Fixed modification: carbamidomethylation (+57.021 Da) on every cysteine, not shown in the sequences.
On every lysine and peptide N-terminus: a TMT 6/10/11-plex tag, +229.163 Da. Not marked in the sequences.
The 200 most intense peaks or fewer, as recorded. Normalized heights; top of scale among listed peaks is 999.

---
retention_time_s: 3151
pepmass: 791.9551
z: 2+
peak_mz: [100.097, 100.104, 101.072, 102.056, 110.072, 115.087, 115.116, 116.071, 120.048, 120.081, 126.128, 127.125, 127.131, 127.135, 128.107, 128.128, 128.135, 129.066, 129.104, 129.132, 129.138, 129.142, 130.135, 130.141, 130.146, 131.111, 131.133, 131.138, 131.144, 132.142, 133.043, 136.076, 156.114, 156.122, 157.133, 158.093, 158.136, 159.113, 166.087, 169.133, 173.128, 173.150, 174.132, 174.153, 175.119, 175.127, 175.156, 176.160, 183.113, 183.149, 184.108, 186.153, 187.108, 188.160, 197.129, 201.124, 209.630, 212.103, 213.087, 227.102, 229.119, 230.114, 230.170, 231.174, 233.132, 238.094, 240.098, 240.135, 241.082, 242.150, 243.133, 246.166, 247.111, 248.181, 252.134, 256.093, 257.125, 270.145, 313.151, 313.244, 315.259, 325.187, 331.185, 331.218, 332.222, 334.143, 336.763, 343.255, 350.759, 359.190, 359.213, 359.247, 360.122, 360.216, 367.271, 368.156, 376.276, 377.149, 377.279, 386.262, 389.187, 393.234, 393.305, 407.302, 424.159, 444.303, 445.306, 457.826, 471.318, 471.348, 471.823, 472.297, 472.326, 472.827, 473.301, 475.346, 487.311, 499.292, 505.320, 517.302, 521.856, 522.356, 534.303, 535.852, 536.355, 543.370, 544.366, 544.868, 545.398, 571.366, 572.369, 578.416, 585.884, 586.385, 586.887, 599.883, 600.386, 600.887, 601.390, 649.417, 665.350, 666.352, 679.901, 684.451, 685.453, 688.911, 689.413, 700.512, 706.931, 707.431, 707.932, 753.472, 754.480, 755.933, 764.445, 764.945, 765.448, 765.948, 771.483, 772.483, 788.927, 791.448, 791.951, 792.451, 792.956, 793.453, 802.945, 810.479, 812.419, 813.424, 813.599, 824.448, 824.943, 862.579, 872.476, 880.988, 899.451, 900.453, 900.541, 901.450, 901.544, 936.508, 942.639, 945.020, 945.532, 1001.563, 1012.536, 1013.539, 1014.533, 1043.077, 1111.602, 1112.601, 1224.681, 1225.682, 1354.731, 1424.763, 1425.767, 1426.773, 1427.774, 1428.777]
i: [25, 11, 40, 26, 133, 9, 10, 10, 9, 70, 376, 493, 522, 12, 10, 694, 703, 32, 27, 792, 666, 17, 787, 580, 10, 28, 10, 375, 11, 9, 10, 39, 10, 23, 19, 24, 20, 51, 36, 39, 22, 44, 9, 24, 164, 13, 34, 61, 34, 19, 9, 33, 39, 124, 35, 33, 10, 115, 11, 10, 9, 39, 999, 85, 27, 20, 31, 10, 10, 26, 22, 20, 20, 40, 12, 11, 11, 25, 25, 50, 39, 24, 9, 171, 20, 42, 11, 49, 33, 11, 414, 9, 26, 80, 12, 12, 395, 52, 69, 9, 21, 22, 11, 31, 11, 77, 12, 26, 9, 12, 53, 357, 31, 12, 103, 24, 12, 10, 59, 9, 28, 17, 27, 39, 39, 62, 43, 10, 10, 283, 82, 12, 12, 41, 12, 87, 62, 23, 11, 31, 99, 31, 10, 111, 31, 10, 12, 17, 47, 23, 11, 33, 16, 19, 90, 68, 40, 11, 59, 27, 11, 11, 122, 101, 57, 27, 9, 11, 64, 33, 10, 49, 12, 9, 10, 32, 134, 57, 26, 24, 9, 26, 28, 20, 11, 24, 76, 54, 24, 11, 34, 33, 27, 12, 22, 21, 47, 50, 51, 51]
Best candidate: ELVLSFCEK
Conf.: 0.90
Calculated monoisotopic mass: 1581.8842 Da
Precursor error: +7.2 ppm
Matched intensity: 73%
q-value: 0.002
Source protein: BRCA2 and CDKN1A-interacting protein (Bccip, Q9CWI3)
Species: Mus musculus
Order taken from the database: none
Peak labels:
102.056: immonium E
120.081: immonium F
126.128: tag reporter
127.125: tag reporter
127.131: tag reporter
127.135: tag reporter
128.128: tag reporter
128.135: tag reporter
129.132: tag reporter
129.138: tag reporter
129.142: tag reporter
130.135: tag reporter
130.141: tag reporter
130.146: tag reporter
131.133: tag reporter
131.138: tag reporter
131.144: tag reporter
132.142: tag reporter isotope
133.043: immonium C(cam)
230.170: intact tag
231.174: intact tag isotope
331.218: a1
332.222: a1 isotope
359.213: b1
359.247: y1-NH3
360.216: b1 isotope
376.276: y1
377.279: y1 isotope
444.303: a2
445.306: a2 isotope
472.297: b2
473.301: b2 isotope
487.311: y2-H2O
505.320: y2
543.370: a3
571.366: b3
572.369: b3 isotope
665.350: y3
666.352: y3 isotope
684.451: b4
685.453: b4 isotope
753.472: b5-H2O
754.480: b5-H2O isotope
771.483: b5
772.483: b5 isotope
791.951: precursor^2+
792.451: precursor^2+ isotope
792.956: precursor^2+ 2nd isotope
793.453: precursor^2+ 3rd isotope
812.419: y4
813.424: y4 isotope
899.451: y5
900.453: y5 isotope
900.541: b6-H2O
901.450: y5 2nd isotope
901.544: b6-H2O isotope
1012.536: y6
1013.539: y6 isotope
1111.602: y7
1112.601: y7 isotope
1224.681: y8
1225.682: y8 isotope

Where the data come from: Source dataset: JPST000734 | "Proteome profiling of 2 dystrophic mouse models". Species: Mus musculus. Recorded for this sample: strain: C57BL/6 background; material: tibialis anterior muscle; health: mixed: healthy and Duchenne muscular dystrophy models; time: 16 weeks of age; multiplexed genotypes: wild type, mdx, mdx52 (3 mice each); fraction: IEF fraction 48. Peptides were produced with trypsin as the protease. The peptide ions were fragmented by HCD; the mass spectrometer was Q Exactive.